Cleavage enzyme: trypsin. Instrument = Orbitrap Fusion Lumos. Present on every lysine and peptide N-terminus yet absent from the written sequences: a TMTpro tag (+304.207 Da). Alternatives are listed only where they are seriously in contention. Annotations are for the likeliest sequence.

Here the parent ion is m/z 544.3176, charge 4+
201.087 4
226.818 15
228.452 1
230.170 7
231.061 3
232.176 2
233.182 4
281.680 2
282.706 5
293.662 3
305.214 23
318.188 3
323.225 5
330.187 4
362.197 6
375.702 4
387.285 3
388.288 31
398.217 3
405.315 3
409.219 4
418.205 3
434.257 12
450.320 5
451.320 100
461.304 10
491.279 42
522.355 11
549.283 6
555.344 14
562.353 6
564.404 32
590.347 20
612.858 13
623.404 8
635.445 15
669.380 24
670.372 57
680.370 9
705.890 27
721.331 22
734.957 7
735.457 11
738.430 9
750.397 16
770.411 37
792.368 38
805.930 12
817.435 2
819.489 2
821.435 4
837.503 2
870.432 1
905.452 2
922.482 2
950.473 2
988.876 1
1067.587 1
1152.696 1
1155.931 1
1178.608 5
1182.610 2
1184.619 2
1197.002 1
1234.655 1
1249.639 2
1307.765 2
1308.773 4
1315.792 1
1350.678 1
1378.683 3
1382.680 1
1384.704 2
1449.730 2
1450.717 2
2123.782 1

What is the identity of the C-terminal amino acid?
That is lysine (K).

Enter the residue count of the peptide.
Its length is 12 residues.

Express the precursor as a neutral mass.
2173.241 Da [(m/z − 1.00728) × 4].

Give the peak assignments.
451.320 [y1], 564.404 [y2], 282.706 [y2²⁺], 635.445 [y3], 434.257 [b1], 491.279 [b2], 590.347 [b3], 555.344 [b5²⁺], 612.858 [b6²⁺], 670.372 [b7²⁺], 705.890 [b8²⁺], 770.411 [b9²⁺], 805.930 [b10²⁺], 562.353 [a3], 201.087 [internal AE], 231.061 [internal DD], 750.397 [internal SKDD], 305.214 [tag ion]

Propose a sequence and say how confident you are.
EGVSKDDAEALK
Confidence in the match: high

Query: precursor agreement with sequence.
The deviation from the calculated m/z of 544.3176 is 0.0 ppm.